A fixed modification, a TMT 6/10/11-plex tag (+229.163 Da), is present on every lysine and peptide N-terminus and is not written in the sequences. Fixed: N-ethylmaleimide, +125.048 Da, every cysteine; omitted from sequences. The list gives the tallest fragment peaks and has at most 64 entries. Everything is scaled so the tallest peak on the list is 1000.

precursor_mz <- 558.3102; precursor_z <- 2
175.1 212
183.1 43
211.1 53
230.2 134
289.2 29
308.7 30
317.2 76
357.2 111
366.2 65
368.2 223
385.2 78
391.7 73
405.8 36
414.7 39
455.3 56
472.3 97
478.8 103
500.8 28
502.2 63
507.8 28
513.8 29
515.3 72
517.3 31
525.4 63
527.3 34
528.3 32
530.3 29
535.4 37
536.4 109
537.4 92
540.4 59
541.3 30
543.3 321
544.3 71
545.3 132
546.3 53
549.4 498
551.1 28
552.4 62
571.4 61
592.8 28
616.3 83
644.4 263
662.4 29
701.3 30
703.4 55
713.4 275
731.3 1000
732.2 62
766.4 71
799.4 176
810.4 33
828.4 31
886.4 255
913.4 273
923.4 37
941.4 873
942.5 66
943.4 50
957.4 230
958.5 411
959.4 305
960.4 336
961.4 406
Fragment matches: y1 +R (175.1), y3 +PL (385.2), y4 +S (472.3), y5 +V (571.4), y6 +C (799.4), b1 +S (317.2), b2 +C (545.3), b3 +V (644.4), b4 +S (731.3), b5 +P (828.4), b6 +L (941.4), y3-NH3 (368.2), y4-NH3 (455.3), b2-H2O (527.3), b4-H2O (713.4), b5-H2O (810.4), b6-H2O (923.4), a1 (289.2), a2 (517.3), a3 (616.3), a4 (703.4), prec-H2O++ (549.4), b2 13C (546.3), b4 13C (732.2), b6 13C (942.5)
Suggested sequence: SCVSPLR (confident, 99%)
PTMs: only the fixed ones
Chemical formula: C45[13C]4H83N12[15N]O14S
Theoretical neutral mass: 1114.6008 Da
Mass error: +4.5 ppm
Bonds covered: 6 of 6
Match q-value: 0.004
Source protein: cGMP-inhibited 3',5'-cyclic phosphodiesterase 3B (Pde3b, Q61409)
Organism: Mus musculus
Measured neutral mass: 1114.606 Da
Stretches of unproven order: none

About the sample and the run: Sample origin: Mus musculus. For digestion, trypsin was used. The fragmentation method was CID, and the measurements were made on LTQ Orbitrap Velos. MS2 resolution: low (0.5 m/z tolerance).